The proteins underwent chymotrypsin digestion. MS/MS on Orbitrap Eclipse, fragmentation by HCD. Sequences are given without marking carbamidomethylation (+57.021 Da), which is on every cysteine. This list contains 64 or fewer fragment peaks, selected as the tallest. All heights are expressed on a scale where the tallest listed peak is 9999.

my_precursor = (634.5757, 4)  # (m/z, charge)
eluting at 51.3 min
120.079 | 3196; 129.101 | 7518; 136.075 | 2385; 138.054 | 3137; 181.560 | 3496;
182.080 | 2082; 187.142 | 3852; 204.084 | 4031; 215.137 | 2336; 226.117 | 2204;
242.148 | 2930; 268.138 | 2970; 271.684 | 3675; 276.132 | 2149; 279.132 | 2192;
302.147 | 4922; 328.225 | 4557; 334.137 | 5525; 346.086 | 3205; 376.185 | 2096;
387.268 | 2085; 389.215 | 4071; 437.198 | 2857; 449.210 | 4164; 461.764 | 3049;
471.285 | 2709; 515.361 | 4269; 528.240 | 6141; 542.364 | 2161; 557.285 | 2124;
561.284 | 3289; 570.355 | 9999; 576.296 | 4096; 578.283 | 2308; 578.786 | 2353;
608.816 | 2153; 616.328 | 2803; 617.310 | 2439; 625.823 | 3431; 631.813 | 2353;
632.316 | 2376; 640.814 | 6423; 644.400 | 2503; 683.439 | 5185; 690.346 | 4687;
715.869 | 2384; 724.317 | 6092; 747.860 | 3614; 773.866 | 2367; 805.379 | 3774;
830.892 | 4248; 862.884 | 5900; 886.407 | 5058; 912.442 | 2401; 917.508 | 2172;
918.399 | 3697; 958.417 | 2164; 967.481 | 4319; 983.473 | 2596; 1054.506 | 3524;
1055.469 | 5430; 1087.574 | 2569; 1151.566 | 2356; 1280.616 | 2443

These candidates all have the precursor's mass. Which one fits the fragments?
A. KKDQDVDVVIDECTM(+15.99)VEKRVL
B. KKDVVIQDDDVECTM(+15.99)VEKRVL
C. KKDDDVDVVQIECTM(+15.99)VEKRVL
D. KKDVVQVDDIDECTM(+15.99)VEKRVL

B = KKDVVIQDDDVECTM(+15.99)VEKRVL. Ion matches (b and y): 7 for A, 15 for B, 7 for C and 10 for D.

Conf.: firm
What each peak is: 129.101 is b2^2+ | 346.086 is int(DDD) | 387.268 is y3 | 471.285 is b4 | 515.361 is y4 | 542.364 is a5 | 570.355 is b5 | 576.296 is y9^2+ | 578.786 is b10^2+ | 608.816 is y10-CH4SO^2+ | 631.813 is y10-H2O^2+ | 632.316 is y10-H2O^2+ isotope | 640.814 is y10^2+ | 644.400 is y5 | 683.439 is b6 | 690.346 is y11^2+ | 747.860 is y12^2+ | 805.379 is y13^2+ | 830.892 is y14-CH4SO^2+ | 862.884 is y14^2+ | 918.399 is y15-NH3^2+ | 1087.574 is y9-CH4SO | 1151.566 is y9 | 1280.616 is y10